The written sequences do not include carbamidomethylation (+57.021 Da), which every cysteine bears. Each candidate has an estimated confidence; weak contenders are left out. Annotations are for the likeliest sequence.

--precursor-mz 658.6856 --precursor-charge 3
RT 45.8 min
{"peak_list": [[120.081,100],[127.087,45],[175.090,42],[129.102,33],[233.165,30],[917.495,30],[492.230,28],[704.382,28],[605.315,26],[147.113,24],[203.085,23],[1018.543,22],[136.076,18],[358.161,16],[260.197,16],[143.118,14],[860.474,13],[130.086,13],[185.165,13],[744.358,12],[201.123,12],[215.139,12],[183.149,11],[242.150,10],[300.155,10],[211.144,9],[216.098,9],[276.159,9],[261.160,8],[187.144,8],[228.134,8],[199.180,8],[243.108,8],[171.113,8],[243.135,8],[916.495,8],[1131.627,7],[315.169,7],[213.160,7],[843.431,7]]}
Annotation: {"y1": 147.113, "y2": 276.159, "y4": 492.230, "y5": 605.315, "y6": 704.382, "y8": 860.474, "y9": 917.495, "y10": 1018.543, "y11": 1131.627, "b2": 203.085, "b7": 744.358, "b8": 843.431, "y1-H2O": 129.102, "y1-NH3": 130.086, "a2": 175.090, "int TGG": 216.098, "int DIA": 300.155, "int TGGV": 315.169, "int LED": 358.161}
Suggested sequence: AMLEDIAVLTGGVVISEEK
Reliability: 0.99
PTMs: none | Formula: C86H148N20O30S | Precursor mass error: -2.1 ppm | Backbone bonds with an ion: 11 of 18 | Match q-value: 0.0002 | Measured neutral mass: 1973.035 Da | Order taken from the database: A1-M2, L3-A7, G12-V13, S16-E17

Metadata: The digesting enzyme was trypsin. The mass spectrometer used was Q Exactive HF, with HCD as the fragmentation method.